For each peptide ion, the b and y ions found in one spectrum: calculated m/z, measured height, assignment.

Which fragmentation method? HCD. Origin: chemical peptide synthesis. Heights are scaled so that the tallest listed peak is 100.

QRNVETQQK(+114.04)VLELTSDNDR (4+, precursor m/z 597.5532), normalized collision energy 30
mz 175.119 | i 13 | ann y1; mz 249.643 | i 3 | ann b4 2+
mz 290.146 | i 2 | ann y2; mz 303.628 | i 6 | ann y5 2+
mz 314.164 | i 6 | ann b5 2+; mz 354.151 | i 7 | ann y6 2+
mz 364.688 | i 7 | ann b6 2+; mz 399.210 | i 5 | ann b3
mz 404.189 | i 21 | ann y3; mz 409.546 | i 3 | ann b9 3+
mz 410.693 | i 3 | ann y7 2+; mz 428.717 | i 3 | ann b7 2+
mz 492.746 | i 5 | ann b8 2+; mz 498.278 | i 17 | ann b4
mz 519.216 | i 27 | ann y4; mz 606.248 | i 100 | ann y5
mz 613.815 | i 10 | ann b9 2+; mz 627.321 | i 38 | ann b5
mz 663.350 | i 17 | ann b10 2+; mz 702.360 | i 4 | ann y11 2+
mz 707.295 | i 81 | ann y6; mz 719.892 | i 11 | ann b11 2+
mz 728.369 | i 22 | ann b6; mz 766.389 | i 6 | ann y12 2+
mz 784.413 | i 25 | ann b12 2+; mz 820.380 | i 22 | ann y7
mz 840.955 | i 6 | ann b13 2+; mz 856.427 | i 16 | ann b7
mz 949.422 | i 14 | ann y8; mz 984.486 | i 16 | ann b8
mz 1062.506 | i 8 | ann y9; mz 1161.575 | i 3 | ann y10

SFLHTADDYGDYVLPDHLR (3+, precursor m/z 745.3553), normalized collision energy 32
mz 175.119 | i 7 | ann y1; mz 213.135 | i 2 | ann y3 2+
mz 235.108 | i 4 | ann b2; mz 288.203 | i 3 | ann y2
mz 319.174 | i 25 | ann y5 2+; mz 375.716 | i 12 | ann y6 2+
mz 425.262 | i 26 | ann y3; mz 485.251 | i 6 | ann b4
mz 525.730 | i 2 | ann b9 2+; mz 540.289 | i 7 | ann y4
mz 586.298 | i 5 | ann b5; mz 611.754 | i 8 | ann b11 2+
mz 637.342 | i 100 | ann y5; mz 657.336 | i 3 | ann b6
mz 693.286 | i 2 | ann b12 2+; mz 750.426 | i 45 | ann y6
mz 772.362 | i 5 | ann b7; mz 849.494 | i 19 | ann y7
mz 887.389 | i 15 | ann b8; mz 943.937 | i 1 | ann y16 2+
mz 1012.557 | i 4 | ann y8; mz 1050.453 | i 5 | ann b9
mz 1107.474 | i 3 | ann b10; mz 1127.584 | i 2 | ann y9
mz 1184.606 | i 3 | ann y10; mz 1222.501 | i 31 | ann b11
mz 1385.564 | i 11 | ann b12; mz 1484.633 | i 3 | ann b13

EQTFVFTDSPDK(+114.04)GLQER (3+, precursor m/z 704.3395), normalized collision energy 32
mz 175.119 | i 19 | ann y1; mz 258.108 | i 36 | ann b2
mz 304.162 | i 17 | ann y2; mz 359.156 | i 11 | ann b3
mz 422.735 | i 6 | ann y6 2+; mz 432.220 | i 26 | ann y3
mz 480.249 | i 6 | ann y7 2+; mz 528.775 | i 100 | ann y8 2+
mz 545.304 | i 14 | ann y4; mz 572.291 | i 53 | ann y9 2+
mz 602.326 | i 80 | ann y5; mz 605.293 | i 4 | ann b5
mz 629.805 | i 13 | ann y10 2+; mz 680.329 | i 32 | ann y11 2+
mz 753.863 | i 71 | ann y12 2+; mz 803.397 | i 26 | ann y13 2+
mz 844.464 | i 44 | ann y6; mz 876.931 | i 6 | ann y14 2+
mz 927.455 | i 14 | ann y15 2+; mz 959.490 | i 24 | ann y7
mz 1056.543 | i 99 | ann y8; mz 1143.575 | i 52 | ann y9
mz 1258.602 | i 43 | ann y10; mz 1359.650 | i 33 | ann y11
mz 1506.718 | i 17 | ann y12

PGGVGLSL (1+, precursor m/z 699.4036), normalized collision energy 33
mz 155.081 | i 16 | ann b2; mz 212.103 | i 98 | ann b3
mz 219.134 | i 27 | ann y2; mz 311.171 | i 100 | ann b4
mz 368.193 | i 89 | ann b5; mz 481.277 | i 87 | ann b6
mz 568.309 | i 32 | ann b7; mz 602.351 | i 8 | ann y7

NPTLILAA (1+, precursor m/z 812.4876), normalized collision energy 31
mz 212.103 | i 56 | ann b2; mz 313.151 | i 44 | ann b3
mz 426.235 | i 100 | ann b4; mz 539.319 | i 84 | ann b5
mz 652.403 | i 21 | ann b6

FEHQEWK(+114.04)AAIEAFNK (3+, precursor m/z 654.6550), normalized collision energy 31
mz 147.113 | i 9 | ann y1; mz 261.156 | i 29 | ann y2
mz 277.118 | i 8 | ann b2; mz 361.198 | i 5 | ann y6 2+
mz 408.224 | i 22 | ann y3; mz 414.177 | i 18 | ann b3
mz 479.261 | i 34 | ann y4; mz 542.236 | i 19 | ann b4
mz 550.251 | i 36 | ann b7 2+; mz 553.304 | i 13 | ann y9 2+
mz 585.770 | i 23 | ann b8 2+; mz 608.304 | i 65 | ann y5
mz 621.289 | i 23 | ann b9 2+; mz 646.343 | i 9 | ann y10 2+
mz 671.278 | i 46 | ann b5; mz 677.831 | i 6 | ann b10 2+
mz 721.388 | i 62 | ann y6; mz 742.352 | i 3 | ann b11 2+
mz 777.870 | i 2 | ann b12 2+; mz 792.425 | i 85 | ann y7
mz 843.423 | i 14 | ann y13 2+; mz 857.358 | i 55 | ann b6
mz 863.462 | i 100 | ann y8; mz 907.945 | i 3 | ann y14 2+
mz 908.426 | i 4 | ann b14 2+; mz 1099.496 | i 7 | ann b7
mz 1105.600 | i 6 | ann y9; mz 1170.533 | i 5 | ann b8
mz 1241.570 | i 3 | ann b9

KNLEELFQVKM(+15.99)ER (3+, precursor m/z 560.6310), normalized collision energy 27
mz 175.119 | i 4 | ann y1; mz 290.150 | i 2 | ann y4 2+
mz 304.162 | i 1 | ann y2; mz 339.684 | i 4 | ann y5 2+
mz 356.229 | i 11 | ann b3; mz 403.713 | i 3 | ann y6 2+
mz 451.197 | i 6 | ann y3; mz 477.247 | i 10 | ann y7 2+
mz 485.272 | i 5 | ann b4; mz 501.766 | i 2 | ann b8 2+
mz 533.789 | i 12 | ann y8 2+; mz 579.292 | i 14 | ann y4
mz 598.311 | i 16 | ann y9 2+; mz 614.314 | i 5 | ann b5
mz 662.832 | i 100 | ann y10 2+; mz 678.360 | i 14 | ann y5
mz 719.374 | i 31 | ann y11 2+; mz 727.398 | i 13 | ann b6
mz 806.419 | i 7 | ann y6; mz 874.467 | i 7 | ann b7
mz 953.487 | i 4 | ann y7; mz 1002.525 | i 4 | ann b8
mz 1066.571 | i 1 | ann y8; mz 1101.594 | i 2 | ann b9

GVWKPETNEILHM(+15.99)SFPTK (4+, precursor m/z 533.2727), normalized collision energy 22
mz 157.097 | i 16 | ann b2; mz 488.750 | i 2 | ann y8 2+
mz 545.292 | i 3 | ann y9 2+; mz 596.638 | i 7 | ann y15 3+
mz 609.813 | i 3 | ann y10 2+; mz 658.664 | i 100 | ann y16 3+
mz 666.834 | i 4 | ann y11 2+; mz 717.358 | i 1 | ann y12 2+
mz 798.414 | i 2 | ann b7; mz 830.406 | i 25 | ann y14 2+

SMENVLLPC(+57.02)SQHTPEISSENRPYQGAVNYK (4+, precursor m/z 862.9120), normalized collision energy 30
mz 147.113 | i 7 | ann y1; mz 219.080 | i 16 | ann b2
mz 310.176 | i 10 | ann y2; mz 348.122 | i 7 | ann b3
mz 424.219 | i 9 | ann y3; mz 462.165 | i 9 | ann b4
mz 523.287 | i 3 | ann y4; mz 561.234 | i 19 | ann b5
mz 651.346 | i 4 | ann y6; mz 655.336 | i 6 | ann y11 2+
mz 674.318 | i 4 | ann b6; mz 787.402 | i 3 | ann b7
mz 806.889 | i 3 | ann y14 2+; mz 855.731 | i 4 | ann y22 3+
mz 863.431 | i 39 | ann y15 2+; mz 888.082 | i 100 | ann y23 3+
mz 925.777 | i 22 | ann y24 3+; mz 963.471 | i 12 | ann y25 3+
mz 976.479 | i 25 | ann y17 2+; mz 1027.003 | i 12 | ann y18 2+
mz 1039.521 | i 4 | ann y9; mz 1070.488 | i 6 | ann b19 2+
mz 1095.532 | i 7 | ann y19 2+; mz 1203.078 | i 4 | ann y21 2+
mz 1331.619 | i 16 | ann y23 2+

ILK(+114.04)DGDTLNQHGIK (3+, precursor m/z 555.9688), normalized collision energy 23
mz 147.113 | i 6 | ann y1; mz 227.175 | i 14 | ann b2
mz 317.218 | i 4 | ann y3; mz 348.693 | i 3 | ann y6 2+
mz 405.235 | i 3 | ann y7 2+; mz 429.222 | i 4 | ann b7 2+
mz 454.277 | i 4 | ann y4; mz 455.759 | i 18 | ann y8 2+
mz 469.313 | i 7 | ann b3; mz 513.272 | i 1 | ann y9 2+
mz 541.783 | i 5 | ann y10 2+; mz 582.336 | i 4 | ann y5
mz 584.340 | i 2 | ann b4; mz 599.297 | i 28 | ann y11 2+
mz 675.344 | i 1 | ann b11 2+; mz 696.379 | i 19 | ann y6
mz 703.855 | i 3 | ann b12 2+; mz 720.365 | i 100 | ann y12 2+
mz 756.389 | i 8 | ann b6; mz 760.397 | i 6 | ann b13 2+
mz 776.908 | i 44 | ann y13 2+; mz 809.463 | i 5 | ann y7
mz 857.436 | i 8 | ann b7; mz 910.510 | i 2 | ann y8
mz 970.520 | i 2 | ann b8; mz 1082.559 | i 3 | ann y10

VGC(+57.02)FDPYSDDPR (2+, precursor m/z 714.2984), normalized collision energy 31
mz 157.097 | i 2 | ann b2; mz 175.119 | i 5 | ann y1
mz 272.172 | i 100 | ann y2; mz 317.128 | i 21 | ann b3
mz 387.199 | i 2 | ann y3; mz 425.190 | i 2 | ann y7 2+
mz 464.196 | i 2 | ann b4; mz 502.226 | i 1 | ann y4
mz 579.223 | i 11 | ann b5; mz 589.258 | i 4 | ann y5
mz 636.253 | i 1 | ann y10 2+; mz 752.321 | i 3 | ann y6
mz 839.339 | i 2 | ann b7; mz 849.374 | i 56 | ann y7
mz 964.401 | i 15 | ann y8; mz 1111.469 | i 10 | ann y9
mz 1156.425 | i 2 | ann b10; mz 1271.500 | i 1 | ann y10
mz 1328.521 | i 2 | ann y11

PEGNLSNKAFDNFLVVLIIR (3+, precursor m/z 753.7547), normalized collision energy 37
mz 175.119 | i 57 | ann y1; mz 227.103 | i 42 | ann b2
mz 284.124 | i 15 | ann b3; mz 288.203 | i 14 | ann y2
mz 398.167 | i 20 | ann b4; mz 401.287 | i 26 | ann y3
mz 456.233 | i 3 | ann b9 2+; mz 511.251 | i 12 | ann b5
mz 514.371 | i 35 | ann y4; mz 529.767 | i 5 | ann b10 2+
mz 587.280 | i 11 | ann b11 2+; mz 598.283 | i 8 | ann b6
mz 613.440 | i 77 | ann y5; mz 712.326 | i 6 | ann b7
mz 712.508 | i 100 | ann y6; mz 717.836 | i 4 | ann b13 2+
mz 825.592 | i 63 | ann y7; mz 840.421 | i 6 | ann b8
mz 911.458 | i 6 | ann b9; mz 972.660 | i 23 | ann y8
mz 1058.526 | i 3 | ann b10; mz 1086.703 | i 32 | ann y9
mz 1173.553 | i 5 | ann b11; mz 1201.730 | i 24 | ann y10
mz 1348.799 | i 24 | ann y11; mz 1419.836 | i 23 | ann y12

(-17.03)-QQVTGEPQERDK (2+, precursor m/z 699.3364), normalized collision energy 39
mz 147.113 | i 2 | ann y1; mz 240.098 | i 59 | ann b2
mz 262.140 | i 3 | ann y2; mz 339.166 | i 20 | ann b3
mz 386.701 | i 19 | ann y6 2+; mz 418.241 | i 11 | ann y3
mz 440.214 | i 15 | ann b4; mz 451.222 | i 3 | ann y7 2+
mz 479.733 | i 2 | ann y8 2+; mz 497.235 | i 6 | ann b5
mz 530.257 | i 10 | ann y9 2+; mz 547.283 | i 7 | ann y4
mz 579.791 | i 1 | ann y10 2+; mz 626.278 | i 7 | ann b6
mz 675.342 | i 7 | ann y5; mz 772.395 | i 100 | ann y6
mz 901.437 | i 7 | ann y7; mz 958.459 | i 32 | ann y8
mz 1059.506 | i 26 | ann y9; mz 1158.575 | i 4 | ann y10
mz 1251.560 | i 1 | ann b11

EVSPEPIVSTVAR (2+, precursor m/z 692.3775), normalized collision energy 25
mz 175.119 | i 3 | ann y1; mz 229.118 | i 16 | ann b2
mz 246.156 | i 3 | ann y2; mz 316.150 | i 12 | ann b3
mz 345.224 | i 2 | ann y3; mz 413.203 | i 1 | ann b4
mz 421.758 | i 39 | ann y8 2+; mz 446.272 | i 4 | ann y4
mz 486.280 | i 4 | ann y9 2+; mz 533.304 | i 26 | ann y5
mz 534.806 | i 100 | ann y10 2+; mz 542.246 | i 6 | ann b5
mz 578.322 | i 88 | ann y11 2+; mz 632.373 | i 20 | ann y6
mz 745.457 | i 4 | ann y7; mz 752.383 | i 2 | ann b7
mz 842.509 | i 94 | ann y8; mz 851.451 | i 2 | ann b8
mz 971.552 | i 7 | ann y9; mz 1068.605 | i 42 | ann y10
mz 1155.637 | i 20 | ann y11